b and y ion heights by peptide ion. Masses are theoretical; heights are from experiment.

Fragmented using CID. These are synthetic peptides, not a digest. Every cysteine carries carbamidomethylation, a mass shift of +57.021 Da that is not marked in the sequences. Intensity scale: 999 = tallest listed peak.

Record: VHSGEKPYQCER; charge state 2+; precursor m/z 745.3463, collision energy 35
(237.135, 180)[b2] (304.162, 20)[y2] (324.167, 170)[b3] (464.192, 40)[y3] (490.735, 30)[y7^2] (510.231, 250)[b5] (592.251, 20)[y4] (627.283, 869)[y10^2]
(638.326, 390)[b6] (695.812, 300)[y11^2] (755.314, 30)[y5] (852.367, 999)[y6] (898.442, 30)[b8] (980.462, 220)[y7] (1026.500, 80)[b9] (1109.504, 70)[y8]
(1166.526, 200)[y9] (1253.558, 480)[y10] (1315.574, 150)[b11]

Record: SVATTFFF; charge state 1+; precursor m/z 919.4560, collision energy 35
(313.155, 62)[y2] (359.193, 21)[b4] (460.240, 83)[b5] (561.271, 166)[y4] (607.309, 687)[b6] (662.318, 250)[y5] (733.356, 312)[y6] (754.377, 999)[b7]

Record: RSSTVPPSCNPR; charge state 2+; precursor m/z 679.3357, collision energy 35
(272.172, 161)[y2] (331.172, 64)[b3] (414.195, 97)[y7^2] (432.220, 129)[b4] (486.732, 161)[b9^2] (514.253, 129)[y9^2] (531.289, 677)[b5] (546.245, 32)[y4]
(557.769, 97)[y10^2] (592.280, 64)[b11^2] (601.285, 97)[y11^2] (628.341, 129)[b6] (730.330, 97)[y6] (812.426, 32)[b8] (827.383, 999)[y7] (926.451, 129)[y8]
(972.457, 64)[b9] (1027.499, 258)[y9] (1086.500, 419)[b10] (1114.531, 129)[y10] (1183.552, 161)[b11] (1201.563, 516)[y11]

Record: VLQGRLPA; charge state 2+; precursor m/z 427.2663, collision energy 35
(187.108, 150)[y2] (213.160, 390)[b2] (300.192, 40)[y3] (321.190, 839)[y6^2] (334.216, 10)[b6^2] (341.218, 260)[b3] (377.732, 240)[y7^2] (382.742, 110)[b7^2]
(398.240, 40)[b4] (456.293, 30)[y4] (513.314, 609)[y5] (554.341, 40)[b5] (641.373, 999)[y6] (667.425, 240)[b6] (754.457, 20)[y7]